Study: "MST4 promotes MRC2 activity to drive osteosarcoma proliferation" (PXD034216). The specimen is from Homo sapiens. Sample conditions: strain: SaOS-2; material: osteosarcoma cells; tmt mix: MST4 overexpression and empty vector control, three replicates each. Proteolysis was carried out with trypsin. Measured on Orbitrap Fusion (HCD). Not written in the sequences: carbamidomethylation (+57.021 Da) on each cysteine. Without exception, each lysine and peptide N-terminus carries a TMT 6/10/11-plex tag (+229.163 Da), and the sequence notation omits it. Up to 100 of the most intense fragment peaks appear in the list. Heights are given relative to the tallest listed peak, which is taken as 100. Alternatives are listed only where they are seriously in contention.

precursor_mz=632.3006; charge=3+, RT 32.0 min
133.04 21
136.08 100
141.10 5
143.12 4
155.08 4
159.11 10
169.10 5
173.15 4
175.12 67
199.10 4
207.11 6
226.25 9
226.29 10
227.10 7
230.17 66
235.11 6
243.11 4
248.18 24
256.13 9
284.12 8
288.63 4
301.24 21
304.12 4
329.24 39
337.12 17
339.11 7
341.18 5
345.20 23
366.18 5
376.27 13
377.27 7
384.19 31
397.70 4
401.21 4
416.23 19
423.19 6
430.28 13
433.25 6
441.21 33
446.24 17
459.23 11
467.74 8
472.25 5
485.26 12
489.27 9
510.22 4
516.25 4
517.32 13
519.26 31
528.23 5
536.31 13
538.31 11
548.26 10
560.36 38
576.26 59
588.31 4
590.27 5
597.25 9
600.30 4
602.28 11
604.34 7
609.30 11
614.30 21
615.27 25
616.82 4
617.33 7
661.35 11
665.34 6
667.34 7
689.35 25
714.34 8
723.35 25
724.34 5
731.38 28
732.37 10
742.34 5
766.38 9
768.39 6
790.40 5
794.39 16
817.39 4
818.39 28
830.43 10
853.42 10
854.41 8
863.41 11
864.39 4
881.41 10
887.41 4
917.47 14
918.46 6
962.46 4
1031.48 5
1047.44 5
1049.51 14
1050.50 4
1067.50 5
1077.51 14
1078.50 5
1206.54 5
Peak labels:
- imm(C(cam)), 133.04
- y1, 175.12
- cleaved tag, 230.17
- b1, 345.20
- b2, 416.23
- y4-NH3, 472.25
- y4, 489.27
- a3, 548.26
- b3, 576.26
- y5-NH3, 600.30
- y5, 617.33
- a4, 661.35
- b4, 689.35
- y6-NH3, 714.34
- y6, 731.38
- a5, 790.40
- b5, 818.39
- y8, 917.47
- b7-H2O, 1047.44
- y9, 1077.51
- y10, 1206.54
Matches:
* N(deam)ACIECSVNQNSIR | 99%
Modified residues: deamidation on N1
Theoretical neutral mass: 1893.8876 Da
Error: -4.0 ppm
Share of listed intensity explained: 33%
Backbone bonds with an ion: 10 of 13
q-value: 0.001
From protein: Ataxin-10 (ATXN10, Q9UBB4)
Location: 90-103
Taxon: Homo sapiens
Neutral mass: 1893.880 Da